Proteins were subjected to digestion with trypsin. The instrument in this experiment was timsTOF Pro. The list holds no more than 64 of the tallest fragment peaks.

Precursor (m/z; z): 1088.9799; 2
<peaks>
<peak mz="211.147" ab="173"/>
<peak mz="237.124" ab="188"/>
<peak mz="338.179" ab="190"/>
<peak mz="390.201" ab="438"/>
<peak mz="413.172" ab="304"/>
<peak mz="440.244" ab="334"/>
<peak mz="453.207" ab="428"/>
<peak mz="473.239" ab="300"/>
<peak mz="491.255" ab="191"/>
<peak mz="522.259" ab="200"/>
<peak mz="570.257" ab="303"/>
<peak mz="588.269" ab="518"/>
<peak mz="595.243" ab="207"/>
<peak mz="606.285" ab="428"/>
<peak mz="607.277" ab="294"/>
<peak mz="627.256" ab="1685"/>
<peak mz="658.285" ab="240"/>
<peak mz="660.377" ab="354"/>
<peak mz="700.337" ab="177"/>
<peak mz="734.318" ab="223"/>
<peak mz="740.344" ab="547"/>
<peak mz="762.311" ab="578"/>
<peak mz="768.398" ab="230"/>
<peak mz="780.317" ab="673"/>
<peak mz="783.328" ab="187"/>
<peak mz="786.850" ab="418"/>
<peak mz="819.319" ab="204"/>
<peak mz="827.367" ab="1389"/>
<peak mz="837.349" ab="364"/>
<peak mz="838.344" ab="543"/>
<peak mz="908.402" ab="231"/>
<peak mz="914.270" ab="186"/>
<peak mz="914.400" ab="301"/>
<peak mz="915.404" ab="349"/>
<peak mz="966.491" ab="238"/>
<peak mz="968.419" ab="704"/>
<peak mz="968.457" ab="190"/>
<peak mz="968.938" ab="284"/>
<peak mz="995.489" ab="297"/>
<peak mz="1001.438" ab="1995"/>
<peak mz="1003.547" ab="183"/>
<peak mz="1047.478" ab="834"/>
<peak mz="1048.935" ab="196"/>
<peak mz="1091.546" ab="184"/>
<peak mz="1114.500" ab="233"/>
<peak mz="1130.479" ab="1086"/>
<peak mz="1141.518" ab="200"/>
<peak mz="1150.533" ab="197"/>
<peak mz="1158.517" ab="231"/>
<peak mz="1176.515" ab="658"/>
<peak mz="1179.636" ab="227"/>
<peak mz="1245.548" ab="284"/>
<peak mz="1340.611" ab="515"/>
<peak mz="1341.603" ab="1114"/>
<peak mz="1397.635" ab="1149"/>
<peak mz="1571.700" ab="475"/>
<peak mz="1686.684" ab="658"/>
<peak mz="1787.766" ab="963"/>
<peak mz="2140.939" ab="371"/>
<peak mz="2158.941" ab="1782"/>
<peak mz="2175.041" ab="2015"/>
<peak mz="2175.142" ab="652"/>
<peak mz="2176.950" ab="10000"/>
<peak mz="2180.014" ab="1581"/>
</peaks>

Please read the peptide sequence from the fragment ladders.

The 2+ precursor at m/z 1088.9799 corresponds to a neutral mass of 2175.945 Da.

y-ion series, C-terminus onward, starting at 19.018 (water plus a proton):
y2 338.179: +319.161 = possibly R + Y
y3 453.207: +115.028 = D
y4 627.256: +174.049 = C(+71.04)
y5 740.344: +113.088 = L/I
y6 827.367: +87.023 = S
y7 914.400: +87.033 = S
y8 1001.438: +87.038 = S
y9 1130.479: +129.041 = E
y11 1340.611: +210.132 = possibly L/I + P
y12 1397.635: +57.024 = G
y13 1571.700: +174.065 = C(+71.04)
y15 1787.766: +216.066 = possibly D + T, or E + S
Step from the final y ion to the whole peptide (MH+): 389.19 = an unread stretch

Starting from a proton (1.007), the b series reads from the N-terminus:
b(n) 390.201: +389.194 = an unread stretch
b(n) 491.255: +101.054 = T
b(n) 606.285: +115.030 = D
b(n) 780.317: +174.032 = C(+71.04)
b(n) 837.349: +57.032 = G
b(n) 1047.478: +210.129 = possibly L/I + P
b(n) 1176.515: +129.037 = E

The steps fix [389.194]TDC(pam)G[210.129]ESSSLC(pam)D[319.161], where a mass stands for residues that they leave open. L = Leu or Ile.

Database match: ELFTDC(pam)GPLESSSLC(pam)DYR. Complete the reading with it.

389.194 = ELF (calculated 389.195)
210.129 = PL (calculated 210.137)
319.161 = YR (calculated 319.164)
Peptide mass: 2175.945 Da (calculated).

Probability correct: 0.99
Peak labels: y2 (338.179), b3 (390.201), y3 (453.207), b4-H2O (473.239), b4 (491.255), b5-H2O (588.269), b5 (606.285), y4 (627.256), y5 (740.344), b6-H2O (762.311), b6 (780.317), b7-H2O (819.319), y6 (827.367), b7 (837.349), y7 (914.400), y7 13C (915.404), y8 (1001.438), b9 (1047.478), y9 (1130.479), b10-H2O (1158.517), b10 (1176.515), b11-H2O (1245.548), y11 (1340.611), y12 (1397.635), y13 (1571.700), y14 (1686.684), y15 (1787.766), precursor (2176.950)